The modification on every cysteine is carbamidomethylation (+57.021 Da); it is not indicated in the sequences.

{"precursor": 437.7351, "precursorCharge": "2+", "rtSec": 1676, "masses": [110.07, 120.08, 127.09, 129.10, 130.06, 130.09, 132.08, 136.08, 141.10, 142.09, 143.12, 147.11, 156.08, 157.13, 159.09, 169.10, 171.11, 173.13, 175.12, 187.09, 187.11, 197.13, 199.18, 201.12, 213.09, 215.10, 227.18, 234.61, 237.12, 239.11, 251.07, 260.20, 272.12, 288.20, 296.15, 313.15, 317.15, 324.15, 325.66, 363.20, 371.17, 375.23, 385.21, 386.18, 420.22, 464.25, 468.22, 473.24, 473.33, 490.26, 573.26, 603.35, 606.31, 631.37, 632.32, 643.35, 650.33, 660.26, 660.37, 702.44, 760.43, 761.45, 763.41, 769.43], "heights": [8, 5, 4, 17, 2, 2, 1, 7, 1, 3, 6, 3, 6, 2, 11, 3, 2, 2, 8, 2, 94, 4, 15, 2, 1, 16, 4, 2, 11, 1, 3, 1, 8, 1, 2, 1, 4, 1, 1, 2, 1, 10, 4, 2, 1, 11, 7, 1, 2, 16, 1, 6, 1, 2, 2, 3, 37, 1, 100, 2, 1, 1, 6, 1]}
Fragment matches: 143.12 int GL-CO, 171.11 int GL, 173.13 int SL-CO, 175.12 y1+, 187.11 a2+, 201.12 int SL, 215.10 b2+, 237.12 y4-NH3++, 272.12 b3+, 288.20 y2+, 375.23 y3+, 473.24 y4-NH3+, 490.26 y4+, 603.35 y5+, 643.35 y6-NH3+, 660.37 y6+
Putative IDs:
* DVGLDSLR - 99%
Mass error: +0.1 ppm; Bonds covered: 6 of 7; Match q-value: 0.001; Precursor neutral mass: 873.456 Da

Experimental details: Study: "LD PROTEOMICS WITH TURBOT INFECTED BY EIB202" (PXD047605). Sampled organism(s): Scophthalmus maximus. Experimental condition: material: liver lipid droplets; time: 48 hours post-injection; treatment: PBS injection (control). Protein cleavage by trypsin. Fragmentation: HCD; instrument: Q Exactive HF.